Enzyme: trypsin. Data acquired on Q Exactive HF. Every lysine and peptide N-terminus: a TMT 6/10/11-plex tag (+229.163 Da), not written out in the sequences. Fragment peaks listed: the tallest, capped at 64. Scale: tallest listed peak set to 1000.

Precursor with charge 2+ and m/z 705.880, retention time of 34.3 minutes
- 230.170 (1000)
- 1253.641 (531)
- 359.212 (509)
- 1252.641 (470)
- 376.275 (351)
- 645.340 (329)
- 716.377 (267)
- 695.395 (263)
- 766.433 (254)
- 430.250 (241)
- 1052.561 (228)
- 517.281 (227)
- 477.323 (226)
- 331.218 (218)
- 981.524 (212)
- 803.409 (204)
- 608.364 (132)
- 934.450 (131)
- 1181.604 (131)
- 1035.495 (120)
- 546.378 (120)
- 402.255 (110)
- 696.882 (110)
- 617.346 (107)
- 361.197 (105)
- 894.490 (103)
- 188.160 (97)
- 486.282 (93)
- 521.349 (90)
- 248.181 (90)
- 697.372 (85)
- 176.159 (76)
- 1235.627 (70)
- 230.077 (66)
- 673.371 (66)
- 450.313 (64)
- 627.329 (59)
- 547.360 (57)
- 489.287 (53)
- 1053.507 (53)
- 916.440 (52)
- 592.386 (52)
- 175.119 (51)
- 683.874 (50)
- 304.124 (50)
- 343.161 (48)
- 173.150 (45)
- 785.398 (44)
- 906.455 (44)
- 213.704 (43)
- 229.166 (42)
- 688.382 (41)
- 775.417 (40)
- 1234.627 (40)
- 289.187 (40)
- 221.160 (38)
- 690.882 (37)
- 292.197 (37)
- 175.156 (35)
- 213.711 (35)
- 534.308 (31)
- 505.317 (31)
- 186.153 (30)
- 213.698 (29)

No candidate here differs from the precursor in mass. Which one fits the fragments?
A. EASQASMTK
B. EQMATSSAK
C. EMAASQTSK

A

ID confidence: 0.99
What each peak is: 230.170 -> whole tag | 331.218 -> a1 | 359.212 -> b1 | 376.275 -> y1 | 402.255 -> a2 | 430.250 -> b2 | 477.323 -> y2 | 489.287 -> a3 | 517.281 -> b3 | 608.364 -> y3 | 617.346 -> a4 | 627.329 -> b4-H2O | 645.340 -> b4 | 688.382 -> a5 | 695.395 -> y4 | 696.882 -> p-H2O++ | 697.372 -> p-NH3++ | 716.377 -> b5 | 766.433 -> y5 | 775.417 -> a6 | 785.398 -> b6-H2O | 803.409 -> b6 | 894.490 -> y6 | 906.455 -> a7 | 916.440 -> b7-H2O | 934.450 -> b7 | 981.524 -> y7 | 1035.495 -> b8 | 1052.561 -> y8